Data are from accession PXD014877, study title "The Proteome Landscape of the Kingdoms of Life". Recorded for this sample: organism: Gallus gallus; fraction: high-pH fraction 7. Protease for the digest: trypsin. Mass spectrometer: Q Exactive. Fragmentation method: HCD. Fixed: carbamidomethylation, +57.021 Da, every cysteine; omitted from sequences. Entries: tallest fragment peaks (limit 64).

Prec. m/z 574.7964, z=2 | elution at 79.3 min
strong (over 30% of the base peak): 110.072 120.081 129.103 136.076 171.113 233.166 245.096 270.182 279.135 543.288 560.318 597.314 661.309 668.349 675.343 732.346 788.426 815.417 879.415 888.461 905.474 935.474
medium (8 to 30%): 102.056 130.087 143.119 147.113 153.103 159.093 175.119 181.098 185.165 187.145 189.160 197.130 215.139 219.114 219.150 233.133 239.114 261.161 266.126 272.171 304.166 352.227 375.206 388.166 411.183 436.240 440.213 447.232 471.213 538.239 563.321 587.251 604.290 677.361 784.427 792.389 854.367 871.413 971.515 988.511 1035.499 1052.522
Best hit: IGVFAGGM(ox)GAPR (0.99)
PTMs: oxidation on M8
Formula: C50H81N15O14S
Intensity explained: 38%
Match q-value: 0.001
Protein: Myelin expression factor 2 (MYEF2, A0A8V0Z5S9)
Protein positions: 463-474
Neutral mass: 1147.578 Da
Order taken from the database: G7-A10
Peak annotations: 175.119 -> y1, 272.171 -> y2, 604.290 -> y6, 661.309 -> y7, 732.346 -> y8, 879.415 -> y9, 440.213 -> y9++, 1035.499 -> y11, 171.113 -> b2, 270.182 -> b3, 597.314 -> y7-CH4SO, 668.349 -> y8-CH4SO, 815.417 -> y9-CH4SO, 153.103 -> b2-H2O, 143.119 -> a2, 304.166 -> internal-GVF, 375.206 -> internal-GVFA, 120.081 -> immonium F